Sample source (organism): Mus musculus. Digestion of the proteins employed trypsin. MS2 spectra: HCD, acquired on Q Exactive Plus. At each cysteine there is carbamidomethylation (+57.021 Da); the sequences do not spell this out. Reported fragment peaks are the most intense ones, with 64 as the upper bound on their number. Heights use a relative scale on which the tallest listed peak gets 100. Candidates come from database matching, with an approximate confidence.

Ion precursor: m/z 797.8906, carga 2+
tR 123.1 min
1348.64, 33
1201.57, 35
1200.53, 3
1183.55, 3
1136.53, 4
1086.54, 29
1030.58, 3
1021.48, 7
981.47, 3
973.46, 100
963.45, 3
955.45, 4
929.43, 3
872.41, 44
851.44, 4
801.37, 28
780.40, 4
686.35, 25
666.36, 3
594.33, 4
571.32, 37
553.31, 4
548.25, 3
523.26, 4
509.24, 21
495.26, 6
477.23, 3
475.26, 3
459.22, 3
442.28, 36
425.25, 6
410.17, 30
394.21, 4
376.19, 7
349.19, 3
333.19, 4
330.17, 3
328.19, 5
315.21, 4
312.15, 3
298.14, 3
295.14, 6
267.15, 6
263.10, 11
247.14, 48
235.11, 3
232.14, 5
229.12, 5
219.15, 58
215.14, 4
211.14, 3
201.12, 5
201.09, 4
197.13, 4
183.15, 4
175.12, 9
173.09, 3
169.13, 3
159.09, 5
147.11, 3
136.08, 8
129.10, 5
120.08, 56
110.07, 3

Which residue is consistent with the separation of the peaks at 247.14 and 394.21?
Delta = 147.07; match: phenylalanine (F) (residue mass 147.07).

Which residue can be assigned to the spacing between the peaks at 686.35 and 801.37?
Gap: 115.02 | Match: aspartate (D) | Residue mass: 115.03

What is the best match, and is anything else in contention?
VFFDITADDEPLGR, 0.99

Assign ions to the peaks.
973.46 is y9+, 219.15 is a2+, 120.08 is immonium F, 247.14 is b2+, 872.41 is y8+, 571.32 is y5+, 442.28 is y4+, 1201.57 is y11+, 1348.64 is y12+, 410.17 is int(FFD), 1086.54 is y10+, 801.37 is y7+, 686.35 is y6+, 509.24 is b4+, 263.10 is int(FD), 175.12 is y1+, 376.19 is int(FDI), 267.15 is int(FF-CO), 295.14 is int(FF), 425.25 is y4-NH3+, 201.12 is int(DI-CO), 232.14 is y2+, 229.12 is int(DI), 553.31 is y5-H2O+, 215.14 is int(IT), 394.21 is b3+, 955.45 is y9-H2O+, 183.15 is int(PL-CO), 197.13 is int(IT-H2O), 523.26 is int(FFDI), 173.09 is int(TA), 477.23 is int(FDIT), 1183.55 is y11-H2O+, 211.14 is int(PL), 235.11 is int(FD-CO)

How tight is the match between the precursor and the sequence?
Compared with the calculated m/z (797.8910), the error amounts to -0.5 ppm.